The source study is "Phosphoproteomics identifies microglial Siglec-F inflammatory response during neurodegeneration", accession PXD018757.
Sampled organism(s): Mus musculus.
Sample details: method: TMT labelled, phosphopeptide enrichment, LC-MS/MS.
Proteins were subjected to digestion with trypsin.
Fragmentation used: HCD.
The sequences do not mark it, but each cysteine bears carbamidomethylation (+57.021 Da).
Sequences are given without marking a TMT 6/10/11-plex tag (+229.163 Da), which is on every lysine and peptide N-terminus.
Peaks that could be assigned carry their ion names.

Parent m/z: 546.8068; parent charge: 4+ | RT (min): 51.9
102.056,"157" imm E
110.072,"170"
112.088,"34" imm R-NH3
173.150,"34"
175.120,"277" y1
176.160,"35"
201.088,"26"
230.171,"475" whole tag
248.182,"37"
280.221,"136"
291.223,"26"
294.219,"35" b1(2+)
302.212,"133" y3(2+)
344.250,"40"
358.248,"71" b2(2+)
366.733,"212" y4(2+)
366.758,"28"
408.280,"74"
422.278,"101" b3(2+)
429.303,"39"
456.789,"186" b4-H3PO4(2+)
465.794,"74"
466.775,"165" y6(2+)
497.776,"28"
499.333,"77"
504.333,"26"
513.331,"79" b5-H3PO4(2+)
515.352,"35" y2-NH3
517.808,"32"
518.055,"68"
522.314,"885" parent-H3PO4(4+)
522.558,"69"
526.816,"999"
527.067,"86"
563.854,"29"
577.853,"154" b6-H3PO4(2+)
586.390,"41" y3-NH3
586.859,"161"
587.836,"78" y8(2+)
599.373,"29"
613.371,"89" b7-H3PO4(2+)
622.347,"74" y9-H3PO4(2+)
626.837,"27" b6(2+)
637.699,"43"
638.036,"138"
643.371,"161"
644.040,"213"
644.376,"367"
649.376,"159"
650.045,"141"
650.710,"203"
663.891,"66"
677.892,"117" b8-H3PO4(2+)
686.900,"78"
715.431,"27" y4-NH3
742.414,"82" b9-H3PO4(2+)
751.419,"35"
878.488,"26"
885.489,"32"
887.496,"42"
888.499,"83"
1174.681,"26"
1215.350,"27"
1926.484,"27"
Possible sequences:
1. KQQS[+79.9663]LEAEEAKR - 0.99
Modifications: phosphorylation on S4 | Theoretical neutral mass: 2183.1920 Da | Precursor error: +2.8 ppm | Backbone bonds with an ion: 8 of 11 | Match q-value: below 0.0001 | Species: Mus musculus | Order not fixed by the main ion series: L5-E6, A7-E8, A10-K11